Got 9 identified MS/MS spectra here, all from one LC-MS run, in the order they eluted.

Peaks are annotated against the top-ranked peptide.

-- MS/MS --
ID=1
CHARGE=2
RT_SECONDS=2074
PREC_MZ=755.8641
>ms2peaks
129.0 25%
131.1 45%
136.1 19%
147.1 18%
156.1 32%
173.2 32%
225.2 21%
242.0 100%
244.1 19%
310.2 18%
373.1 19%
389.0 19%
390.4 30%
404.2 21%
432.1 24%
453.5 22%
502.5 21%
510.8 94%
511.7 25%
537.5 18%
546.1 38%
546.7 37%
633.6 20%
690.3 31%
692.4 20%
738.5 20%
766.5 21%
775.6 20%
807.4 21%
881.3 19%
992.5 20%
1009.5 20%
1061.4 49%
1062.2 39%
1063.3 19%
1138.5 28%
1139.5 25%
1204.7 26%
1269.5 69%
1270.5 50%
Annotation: 129.0: y1-H2O, 136.1: Imm-Y, 147.1: y1, 225.2: b2-NH3, 242.0: b2, 310.2: y2, 373.1: b3, 766.5: y6, 881.3: y7, 992.5: y8-NH3, 1009.5: y8, 1138.5: y9, 1139.5: y9 isotope, 1269.5: y10, 1270.5: y10 isotope
Sequences that fit:
  LQMEQDSLQQYK 99%
Precursor mass error: +0.2 ppm | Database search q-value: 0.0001

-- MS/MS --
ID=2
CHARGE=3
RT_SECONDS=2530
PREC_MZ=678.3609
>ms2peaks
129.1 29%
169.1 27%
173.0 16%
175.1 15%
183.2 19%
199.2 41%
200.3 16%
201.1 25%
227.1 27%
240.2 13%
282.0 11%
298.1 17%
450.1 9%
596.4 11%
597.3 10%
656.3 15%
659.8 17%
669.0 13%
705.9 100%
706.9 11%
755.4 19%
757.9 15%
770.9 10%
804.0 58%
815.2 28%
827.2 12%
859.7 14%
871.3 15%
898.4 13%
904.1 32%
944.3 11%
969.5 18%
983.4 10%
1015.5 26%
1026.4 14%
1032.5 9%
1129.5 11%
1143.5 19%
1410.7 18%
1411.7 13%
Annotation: 175.1: y1, 199.2: a2, 227.1: b2, 298.1: b3, 705.9: y13²⁺, 755.4: y14²⁺, 804.0: y15²⁺, 815.2: y7, 904.1: y17²⁺, 944.3: y8, 1015.5: y9, 1143.5: y10, 1410.7: y13, 1411.7: y13 isotope
Sequences that fit:
  LLAEPVPGIKAEPDENNAR 99%
Precursor mass error: +1.0 ppm | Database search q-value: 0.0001

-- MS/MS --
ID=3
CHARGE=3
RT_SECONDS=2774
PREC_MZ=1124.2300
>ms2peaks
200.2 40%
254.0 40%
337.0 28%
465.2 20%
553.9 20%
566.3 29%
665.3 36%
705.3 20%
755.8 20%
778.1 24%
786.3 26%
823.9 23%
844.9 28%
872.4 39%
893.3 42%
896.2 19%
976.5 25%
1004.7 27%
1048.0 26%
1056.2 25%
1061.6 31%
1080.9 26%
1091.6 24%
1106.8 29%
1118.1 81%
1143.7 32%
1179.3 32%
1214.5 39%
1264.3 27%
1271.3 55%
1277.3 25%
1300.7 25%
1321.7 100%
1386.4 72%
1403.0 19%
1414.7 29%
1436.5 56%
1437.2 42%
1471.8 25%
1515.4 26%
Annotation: 200.2: b2, 254.0: b3-NH3, 337.0: y3, 465.2: y4, 872.4: y16²⁺, 1061.6: y9, 1118.1: parent-H2O³⁺, 1143.7: y22²⁺, 1179.3: y23²⁺, 1214.5: y24²⁺, 1271.3: y25²⁺, 1300.7: y12, 1321.7: y26²⁺, 1414.7: y13, 1436.5: y28²⁺, 1471.8: y29²⁺, 1515.4: y30²⁺
Sequences that fit:
  QAAASATQTIAAAQNAASSNKNPAAQQQLVQSCK 90%
Precursor mass error: -0.4 ppm | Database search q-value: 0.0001

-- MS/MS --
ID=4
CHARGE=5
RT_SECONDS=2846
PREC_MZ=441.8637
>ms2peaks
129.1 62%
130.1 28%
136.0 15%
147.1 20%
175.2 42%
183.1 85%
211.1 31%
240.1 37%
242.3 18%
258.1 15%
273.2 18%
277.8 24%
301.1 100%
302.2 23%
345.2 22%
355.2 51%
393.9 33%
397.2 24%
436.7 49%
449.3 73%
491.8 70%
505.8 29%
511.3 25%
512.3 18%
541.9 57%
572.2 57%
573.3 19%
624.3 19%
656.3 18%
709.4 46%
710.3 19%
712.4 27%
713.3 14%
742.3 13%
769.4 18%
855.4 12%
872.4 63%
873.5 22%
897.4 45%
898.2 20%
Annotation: 136.0: Imm-Y, 175.2: y1, 242.3: b2, 345.2: y3, 355.2: b3, 449.3: b7²⁺, 505.8: b8²⁺, 511.3: b4, 541.9: y9²⁺, 572.2: y5, 573.3: y5 isotope, 709.4: y6, 710.3: y6 isotope, 769.4: b6, 855.4: y7-NH3, 872.4: y7, 873.5: y7 isotope, 897.4: b7, 898.2: b7 isotope
Sequences that fit:
  LKLREEQLLPIYHQVAVR 99%
Precursor mass error: +1.2 ppm | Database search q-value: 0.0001 | Protein: acetyl-CoA carboxylase (LOC108715603, A0A1L8HZX3)

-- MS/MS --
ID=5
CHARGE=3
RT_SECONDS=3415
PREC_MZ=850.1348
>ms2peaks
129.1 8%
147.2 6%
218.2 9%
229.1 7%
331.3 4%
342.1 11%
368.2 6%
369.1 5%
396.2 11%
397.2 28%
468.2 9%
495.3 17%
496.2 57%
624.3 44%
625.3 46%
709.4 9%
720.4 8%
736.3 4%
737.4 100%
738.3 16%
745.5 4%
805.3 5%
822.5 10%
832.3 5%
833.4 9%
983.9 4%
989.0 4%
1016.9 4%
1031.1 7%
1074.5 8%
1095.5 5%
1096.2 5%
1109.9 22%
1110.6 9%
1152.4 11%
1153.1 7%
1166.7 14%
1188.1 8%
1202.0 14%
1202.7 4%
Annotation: 129.1: y1-H2O, 147.2: y1, 218.2: y2, 331.3: y3, 396.2: a3, 397.2: b6²⁺, 625.3: b10²⁺, 709.4: y20³⁺, 1074.5: b19²⁺, 1109.9: b20²⁺, 1202.0: b22²⁺
Sequences that fit:
  FIYNRVVLENEEVRAGAVSALAK 90%
Precursor mass error: +0.6 ppm | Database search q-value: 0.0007

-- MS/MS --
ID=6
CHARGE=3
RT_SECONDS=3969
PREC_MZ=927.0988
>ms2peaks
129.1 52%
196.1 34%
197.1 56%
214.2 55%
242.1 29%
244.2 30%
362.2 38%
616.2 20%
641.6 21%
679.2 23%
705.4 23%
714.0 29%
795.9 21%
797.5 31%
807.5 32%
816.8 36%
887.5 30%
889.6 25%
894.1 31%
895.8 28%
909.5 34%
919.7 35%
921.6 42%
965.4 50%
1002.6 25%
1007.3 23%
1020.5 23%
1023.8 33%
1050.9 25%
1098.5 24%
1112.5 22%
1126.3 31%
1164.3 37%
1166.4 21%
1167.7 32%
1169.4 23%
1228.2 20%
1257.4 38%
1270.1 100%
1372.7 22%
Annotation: 129.1: y1-H2O, 214.2: a2, 242.1: b2, 244.2: y3-NH3, 362.2: y4, 679.2: y7, 807.5: y9, 816.8: y17²⁺, 965.4: y11, 1050.9: b19²⁺, 1112.5: y12, 1169.4: y13
Sequences that fit:
  QLPDKWQHDLFDSGFGTGAGMETGGK 90%
Precursor mass error: +1.4 ppm | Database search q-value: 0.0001 | Protein: THO complex subunit 4-B (alyref-b, Q6GLW1)

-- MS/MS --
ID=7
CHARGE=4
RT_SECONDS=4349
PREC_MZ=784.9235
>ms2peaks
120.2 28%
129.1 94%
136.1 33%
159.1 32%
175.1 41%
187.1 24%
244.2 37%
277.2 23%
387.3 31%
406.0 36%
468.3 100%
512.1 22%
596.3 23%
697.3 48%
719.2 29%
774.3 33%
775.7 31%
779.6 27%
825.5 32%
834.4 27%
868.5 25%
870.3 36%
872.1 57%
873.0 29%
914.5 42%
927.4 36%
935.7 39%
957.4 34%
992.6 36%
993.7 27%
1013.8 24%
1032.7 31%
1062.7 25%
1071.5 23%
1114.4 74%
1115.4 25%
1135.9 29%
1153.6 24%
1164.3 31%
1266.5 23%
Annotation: 120.2: Imm-F, 175.1: y1, 406.0: y7²⁺, 468.3: y4, 596.3: y5, 697.3: y6, 825.5: y21³⁺, 868.5: b15²⁺ or y22³⁺, 872.1: y15²⁺, 914.5: y23³⁺, 992.6: y17²⁺ or b17²⁺, 1114.4: b19²⁺, 1153.6: y10 or b10, 1164.3: b20²⁺, 1266.5: b11
Sequences that fit:
  IGILHENFQTLKPEDTFEDVITKPPVR 99%
Precursor mass error: +1.4 ppm | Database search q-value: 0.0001 | Protein: Dynein light intermediate chain (dync1li1.L, Q7ZXE7)

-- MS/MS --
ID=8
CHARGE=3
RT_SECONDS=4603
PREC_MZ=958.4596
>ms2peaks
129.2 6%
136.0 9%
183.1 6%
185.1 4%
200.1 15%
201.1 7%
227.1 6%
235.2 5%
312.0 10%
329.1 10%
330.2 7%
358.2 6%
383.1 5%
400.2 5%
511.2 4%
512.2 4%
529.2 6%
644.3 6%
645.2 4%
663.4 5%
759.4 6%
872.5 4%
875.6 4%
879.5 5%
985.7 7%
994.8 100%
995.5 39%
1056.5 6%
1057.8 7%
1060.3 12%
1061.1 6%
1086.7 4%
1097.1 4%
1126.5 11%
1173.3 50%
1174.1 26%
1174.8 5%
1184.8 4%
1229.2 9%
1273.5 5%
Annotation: 136.0: Imm-Y, 183.1: b2-NH3, 200.1: b2, 312.0: b3-NH3, 329.1: b3, 383.1: b4-NH3, 400.2: b4, 511.2: b5-H2O, 529.2: b5, 644.3: y6, 759.4: y7, 872.5: y8, 994.8: y18²⁺, 1056.5: y10, 1060.3: y19²⁺, 1173.3: y21²⁺, 1184.8: y11
Sequences that fit:
  AQEAEPEMPPYDETTQALIDAAQKAR 90%
Precursor mass error: +0.7 ppm | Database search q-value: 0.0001 | Protein: Glucosidase 2 subunit beta (prkcsh.S, Q6GLZ2)

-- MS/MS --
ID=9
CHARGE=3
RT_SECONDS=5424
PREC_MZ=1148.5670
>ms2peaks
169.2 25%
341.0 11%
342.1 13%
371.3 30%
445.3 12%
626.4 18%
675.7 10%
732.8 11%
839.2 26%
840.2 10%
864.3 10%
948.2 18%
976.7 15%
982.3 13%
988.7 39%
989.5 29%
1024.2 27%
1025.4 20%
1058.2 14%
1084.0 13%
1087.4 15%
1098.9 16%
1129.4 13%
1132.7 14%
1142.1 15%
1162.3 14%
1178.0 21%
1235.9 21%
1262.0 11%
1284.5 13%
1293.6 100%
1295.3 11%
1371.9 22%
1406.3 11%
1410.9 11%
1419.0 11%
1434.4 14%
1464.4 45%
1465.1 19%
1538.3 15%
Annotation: 371.3: y4, 626.4: b10²⁺, 675.7: b11²⁺, 732.8: b12²⁺, 839.2: b14²⁺, 988.7: b17²⁺, 1024.2: b18²⁺, 1178.0: b21²⁺, 1235.9: b22²⁺, 1293.6: b23²⁺, 1406.3: b25²⁺
Sequences that fit:
  VRREEAFPHEVINVLADAPNPDDPEDFPALA 90%
Precursor mass error: -0.1 ppm | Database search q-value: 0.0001

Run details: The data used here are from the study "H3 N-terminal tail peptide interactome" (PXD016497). Sample origin: Xenopus laevis. Sample conditions: material: egg extract; extract: biotinylated H3.3 N-terminal tail peptide pull-down, streptavidin beads. Proteins were digested with trypsin. Acquisition details: instrument Orbitrap Fusion, fragmentation HCD. Fragment m/z values are accurate only to about 0.5.